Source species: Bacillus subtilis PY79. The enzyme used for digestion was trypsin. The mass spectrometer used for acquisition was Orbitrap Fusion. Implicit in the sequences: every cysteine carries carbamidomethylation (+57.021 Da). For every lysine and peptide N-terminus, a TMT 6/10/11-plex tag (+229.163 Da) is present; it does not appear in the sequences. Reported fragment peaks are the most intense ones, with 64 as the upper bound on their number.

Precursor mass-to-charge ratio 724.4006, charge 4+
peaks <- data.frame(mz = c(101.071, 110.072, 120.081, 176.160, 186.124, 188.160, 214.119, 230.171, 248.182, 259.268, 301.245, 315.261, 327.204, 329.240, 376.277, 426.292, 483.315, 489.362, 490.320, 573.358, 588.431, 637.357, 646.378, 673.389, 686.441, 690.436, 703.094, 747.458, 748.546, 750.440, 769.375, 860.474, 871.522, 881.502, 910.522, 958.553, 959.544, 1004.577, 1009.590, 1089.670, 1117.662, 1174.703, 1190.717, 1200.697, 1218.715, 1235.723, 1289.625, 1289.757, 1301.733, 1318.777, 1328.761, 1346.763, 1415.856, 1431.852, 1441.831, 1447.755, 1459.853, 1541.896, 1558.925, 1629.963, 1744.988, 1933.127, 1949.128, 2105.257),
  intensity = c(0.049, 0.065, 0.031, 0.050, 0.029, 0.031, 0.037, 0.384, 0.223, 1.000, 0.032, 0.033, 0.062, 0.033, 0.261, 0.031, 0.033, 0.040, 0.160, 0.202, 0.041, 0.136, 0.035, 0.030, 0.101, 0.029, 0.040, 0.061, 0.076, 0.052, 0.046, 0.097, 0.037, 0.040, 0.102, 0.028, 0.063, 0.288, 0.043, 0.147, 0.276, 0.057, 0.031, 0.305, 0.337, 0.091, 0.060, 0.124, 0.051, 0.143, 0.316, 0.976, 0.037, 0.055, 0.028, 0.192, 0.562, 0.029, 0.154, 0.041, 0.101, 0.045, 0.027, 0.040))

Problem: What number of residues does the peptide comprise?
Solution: Length: 20 residues.

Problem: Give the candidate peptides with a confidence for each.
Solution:
- DKTSNITQLVADQSGQIM(+15.99)NK | 0.99

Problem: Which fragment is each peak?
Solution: 101.071 is imm(Q), 230.171 is cleaved tag, 376.277 is y1, 490.320 is y2, 573.358 is y3-CH4SO, 637.357 is y3, 686.441 is y4-CH4SO, 750.440 is y4, 871.522 is y6-CH4SO, 958.553 is y7-CH4SO, 1004.577 is b5, 1089.670 is a6, 1117.662 is b6, 1190.717 is a7, 1200.697 is b7-H2O, 1218.715 is b7, 1318.777 is a8, 1328.761 is b8-H2O, 1346.763 is b8, 1431.852 is a9, 1459.853 is b9, 1541.896 is b10-NH3, 1558.925 is b10, 1629.963 is b11, 1744.988 is b12

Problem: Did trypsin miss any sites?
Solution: The missed-cleavage count is 1, with no cut after K2.

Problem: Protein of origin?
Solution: Uncharacterized protein YtxH (ytxH, P40780), residues 72 to 91.

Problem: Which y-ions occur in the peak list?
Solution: y1, y2, y3 and y4.